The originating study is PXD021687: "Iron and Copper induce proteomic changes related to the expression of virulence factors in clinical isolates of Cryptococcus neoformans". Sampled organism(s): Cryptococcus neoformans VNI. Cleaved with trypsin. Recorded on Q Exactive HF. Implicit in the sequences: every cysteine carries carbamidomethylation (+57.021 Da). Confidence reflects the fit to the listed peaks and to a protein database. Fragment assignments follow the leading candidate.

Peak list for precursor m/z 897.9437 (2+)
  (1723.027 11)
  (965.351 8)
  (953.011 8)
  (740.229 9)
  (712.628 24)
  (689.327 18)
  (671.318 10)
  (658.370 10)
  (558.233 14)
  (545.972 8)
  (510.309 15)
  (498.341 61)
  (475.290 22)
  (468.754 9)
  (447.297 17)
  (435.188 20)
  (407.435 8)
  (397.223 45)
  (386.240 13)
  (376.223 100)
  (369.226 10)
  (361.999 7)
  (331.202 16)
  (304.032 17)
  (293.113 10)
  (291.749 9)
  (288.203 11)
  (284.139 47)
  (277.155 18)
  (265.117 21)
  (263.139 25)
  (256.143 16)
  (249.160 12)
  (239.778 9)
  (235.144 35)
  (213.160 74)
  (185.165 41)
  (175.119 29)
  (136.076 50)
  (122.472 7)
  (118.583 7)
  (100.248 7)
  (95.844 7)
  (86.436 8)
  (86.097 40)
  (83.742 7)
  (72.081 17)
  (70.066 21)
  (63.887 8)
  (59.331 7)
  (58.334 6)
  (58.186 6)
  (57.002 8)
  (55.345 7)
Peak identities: b3 at 376.22, b2 at 213.16, y4 at 498.34, immonium Y at 136.08, a2 at 185.17, immonium L/I at 86.10, internal VY-CO at 235.14, y1 at 175.12, internal VY at 263.14, b4 at 475.29, immonium P at 70.07, internal YVGD at 435.19, a4 at 447.30, immonium V at 72.08, y2 at 288.20, y5 at 658.37
Best match: IVYVGDGGNDFCPLLR (prob. 90%)
Molecular formula: C80H123N21O24S
Theoretical neutral mass: 1793.8771 Da
Cleavages seen: 7 of 15
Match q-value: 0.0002
Taxon: Cryptococcus neoformans
Measured neutral mass: 1793.873 Da
Order not shown by the fragments: I1-V2, G5-F11, P13-L14